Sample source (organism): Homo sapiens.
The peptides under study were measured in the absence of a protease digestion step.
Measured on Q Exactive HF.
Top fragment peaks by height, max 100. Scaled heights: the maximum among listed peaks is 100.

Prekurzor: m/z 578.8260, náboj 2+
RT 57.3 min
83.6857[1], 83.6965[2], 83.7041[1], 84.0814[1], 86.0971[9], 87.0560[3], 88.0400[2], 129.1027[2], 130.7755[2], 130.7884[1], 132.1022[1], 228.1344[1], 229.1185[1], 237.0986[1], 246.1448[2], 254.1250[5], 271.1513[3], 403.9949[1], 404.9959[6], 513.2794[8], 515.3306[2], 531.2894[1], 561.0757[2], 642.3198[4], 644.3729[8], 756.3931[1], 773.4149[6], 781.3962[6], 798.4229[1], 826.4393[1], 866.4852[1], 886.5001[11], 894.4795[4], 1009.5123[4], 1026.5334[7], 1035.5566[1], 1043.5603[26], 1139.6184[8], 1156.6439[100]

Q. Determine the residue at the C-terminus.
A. Leucine or isoleucine, L/I.

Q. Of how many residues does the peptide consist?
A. Residues: 9.

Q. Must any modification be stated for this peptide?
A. No, nothing to report.

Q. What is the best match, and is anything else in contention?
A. NRIEERLNL
Probability: 99%

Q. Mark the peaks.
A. 86.0971 [L/I immonium], 87.0560 [a1], 132.1022 [y1], 228.1344 [y2-H2O], 229.1185 [y2-NH3], 246.1448 [y2], 254.1250 [b2-NH3], 271.1513 [b2], 513.2794 [b4], 515.3306 [y4], 642.3198 [b5], 644.3729 [y5], 756.3931 [y6-NH3], 773.4149 [y6], 781.3962 [b6-NH3], 798.4229 [b6], 886.5001 [y7], 894.4795 [b7-NH3], 1156.6439 [precursor]

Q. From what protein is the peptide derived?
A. DNA mismatch repair protein Msh2 (MSH2, P43246), residues 354 to 362.